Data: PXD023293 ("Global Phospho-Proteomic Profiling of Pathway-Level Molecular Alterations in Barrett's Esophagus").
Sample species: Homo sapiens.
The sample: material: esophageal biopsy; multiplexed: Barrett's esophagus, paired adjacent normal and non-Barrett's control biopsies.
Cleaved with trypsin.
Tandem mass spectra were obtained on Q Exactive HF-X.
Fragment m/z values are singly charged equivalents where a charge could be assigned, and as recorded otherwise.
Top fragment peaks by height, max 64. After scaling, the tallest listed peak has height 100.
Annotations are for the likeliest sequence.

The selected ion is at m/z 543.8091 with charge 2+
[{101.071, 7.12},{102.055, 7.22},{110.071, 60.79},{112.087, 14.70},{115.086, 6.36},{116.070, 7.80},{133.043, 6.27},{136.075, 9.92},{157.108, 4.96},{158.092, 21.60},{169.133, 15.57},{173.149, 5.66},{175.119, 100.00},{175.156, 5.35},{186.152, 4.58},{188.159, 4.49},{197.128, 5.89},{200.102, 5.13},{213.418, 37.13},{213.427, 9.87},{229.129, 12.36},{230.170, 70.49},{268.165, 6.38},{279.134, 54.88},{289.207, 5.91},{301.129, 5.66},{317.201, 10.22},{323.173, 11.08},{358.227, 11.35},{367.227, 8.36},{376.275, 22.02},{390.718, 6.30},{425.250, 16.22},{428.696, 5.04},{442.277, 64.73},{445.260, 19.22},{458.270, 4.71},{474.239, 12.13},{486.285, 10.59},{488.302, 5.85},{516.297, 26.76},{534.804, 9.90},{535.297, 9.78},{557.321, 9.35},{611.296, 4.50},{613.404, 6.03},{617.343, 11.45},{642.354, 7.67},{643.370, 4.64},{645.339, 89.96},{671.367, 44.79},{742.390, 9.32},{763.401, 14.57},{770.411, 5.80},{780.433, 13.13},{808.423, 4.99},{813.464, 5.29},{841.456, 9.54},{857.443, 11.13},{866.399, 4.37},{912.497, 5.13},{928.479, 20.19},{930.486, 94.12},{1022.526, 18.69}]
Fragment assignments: 175.12 is y1; 442.28 is y4; 642.35 is y6; 770.41 is y7; 317.20 is b1; 445.26 is b2; 516.30 is b3; 645.34 is b4; 742.39 is b5; 841.46 is b6; 912.50 is b7; 157.11 is y1-H2O; 158.09 is y1-NH3; 229.13 is y2-NH3; 425.25 is y4-NH3; 289.21 is a1; 488.30 is a3; 617.34 is a4; 813.46 is a6; 534.80 is parent-H2O++; 535.30 is parent-NH3++; 268.17 is PVA internal; 101.07 is imm(Q); 102.06 is imm(E); 112.09 is imm(R-NH3); 230.17 is intact tag
Proposed sequence: [+229.1629]-SQAEPVAR - near certain, 99%
Modified residues: a TMT 6/10/11-plex tag on the N-terminus
Precursor error: +0.4 ppm
Matched intensity: 49%
Backbone bonds with an ion: 7 of 7
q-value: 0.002
Residues whose order the peaks leave open: none